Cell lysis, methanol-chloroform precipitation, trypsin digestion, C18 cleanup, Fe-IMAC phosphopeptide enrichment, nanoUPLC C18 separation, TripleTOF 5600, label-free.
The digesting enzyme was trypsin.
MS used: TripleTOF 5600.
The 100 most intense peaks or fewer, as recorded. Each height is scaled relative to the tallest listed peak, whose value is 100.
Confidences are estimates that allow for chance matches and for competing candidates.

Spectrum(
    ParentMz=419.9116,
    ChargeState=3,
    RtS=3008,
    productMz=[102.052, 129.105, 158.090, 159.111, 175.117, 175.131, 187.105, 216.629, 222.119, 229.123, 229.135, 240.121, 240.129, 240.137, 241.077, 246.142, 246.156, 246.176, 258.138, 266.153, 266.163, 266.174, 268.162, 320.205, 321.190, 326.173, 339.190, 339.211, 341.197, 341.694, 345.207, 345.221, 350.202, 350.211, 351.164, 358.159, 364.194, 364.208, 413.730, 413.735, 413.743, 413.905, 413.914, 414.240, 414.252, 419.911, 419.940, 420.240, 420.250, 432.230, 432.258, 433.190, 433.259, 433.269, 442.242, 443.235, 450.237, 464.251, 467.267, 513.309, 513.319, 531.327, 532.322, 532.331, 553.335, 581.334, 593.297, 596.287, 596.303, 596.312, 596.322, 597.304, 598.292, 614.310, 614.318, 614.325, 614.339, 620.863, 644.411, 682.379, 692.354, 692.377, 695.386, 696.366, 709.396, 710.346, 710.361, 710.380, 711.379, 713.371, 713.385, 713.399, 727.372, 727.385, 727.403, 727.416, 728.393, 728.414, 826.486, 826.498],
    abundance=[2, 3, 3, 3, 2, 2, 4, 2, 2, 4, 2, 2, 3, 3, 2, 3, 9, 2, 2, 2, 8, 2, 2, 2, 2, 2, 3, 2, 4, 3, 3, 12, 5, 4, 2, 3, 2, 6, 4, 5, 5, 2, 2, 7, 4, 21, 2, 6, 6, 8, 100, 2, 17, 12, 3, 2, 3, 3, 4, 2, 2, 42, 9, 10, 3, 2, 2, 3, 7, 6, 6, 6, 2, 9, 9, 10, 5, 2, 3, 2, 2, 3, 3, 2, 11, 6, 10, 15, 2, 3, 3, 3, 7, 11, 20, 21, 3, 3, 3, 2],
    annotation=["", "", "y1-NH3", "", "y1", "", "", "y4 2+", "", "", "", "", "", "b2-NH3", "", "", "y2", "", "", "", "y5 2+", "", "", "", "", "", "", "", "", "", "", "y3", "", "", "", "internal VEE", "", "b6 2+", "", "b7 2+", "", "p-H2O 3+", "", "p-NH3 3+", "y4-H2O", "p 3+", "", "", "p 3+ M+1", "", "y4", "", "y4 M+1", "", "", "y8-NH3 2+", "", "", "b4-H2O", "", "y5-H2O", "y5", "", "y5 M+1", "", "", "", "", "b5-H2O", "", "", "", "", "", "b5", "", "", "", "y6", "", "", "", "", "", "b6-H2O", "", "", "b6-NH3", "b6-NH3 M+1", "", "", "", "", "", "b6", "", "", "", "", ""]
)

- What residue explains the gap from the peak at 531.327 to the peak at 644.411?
  Here the gap is 113.084, a match for leucine or isoleucine (L/I) with its residue mass of 113.084.

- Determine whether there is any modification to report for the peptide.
  No reportable modification.

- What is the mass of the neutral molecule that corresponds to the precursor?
  Computed: 1256.713 Da. Method: (m/z − 1.00728) × 3.

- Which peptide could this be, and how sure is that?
    QKVEEIVSVAR	0.99

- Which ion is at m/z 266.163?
  What appears at m/z 266.163 is y5 2+, namely the last 5 residues (VSVAR), charge 2+.

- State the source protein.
  5-methyltetrahydropteroyltriglutamate--homocysteine methyltransferase (Q39586), residues 370 to 380 (other genes whose proteins hold it: 1).

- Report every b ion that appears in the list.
  b5, b6 and b7.

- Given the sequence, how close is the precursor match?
  Calculated m/z 419.9102 implies an error of +3.3 ppm.